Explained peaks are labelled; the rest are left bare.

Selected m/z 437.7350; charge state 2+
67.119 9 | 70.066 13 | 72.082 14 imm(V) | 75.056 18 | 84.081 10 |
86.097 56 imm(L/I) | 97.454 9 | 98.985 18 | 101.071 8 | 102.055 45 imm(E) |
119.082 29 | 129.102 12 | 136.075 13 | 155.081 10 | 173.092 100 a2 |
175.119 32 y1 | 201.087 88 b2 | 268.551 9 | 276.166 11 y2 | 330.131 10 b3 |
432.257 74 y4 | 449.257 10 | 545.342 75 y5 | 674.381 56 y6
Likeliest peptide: AEELGVTR
Conf.: 99%
Not ruled out: nothing close
Modifications: none
Mass error: -0.2 ppm
Bonds covered: 5 of 7
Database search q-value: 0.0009
Source protein: PDZ domain-containing protein (CHLRE_16g668600v5, A8JB36)
Location: 107-114
Organism: Chlamydomonas reinhardtii
Order taken from the database: A1-E2, G5-V6

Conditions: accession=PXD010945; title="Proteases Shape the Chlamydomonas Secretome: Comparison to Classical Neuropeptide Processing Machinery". Sample from Chlamydomonas reinhardtii. Sample details: material: soluble secretome of mating gametes; extract: SDS-PAGE gel slice, tryptic digest. Cleavage enzyme: trypsin. Analysis was carried out on Orbitrap Fusion.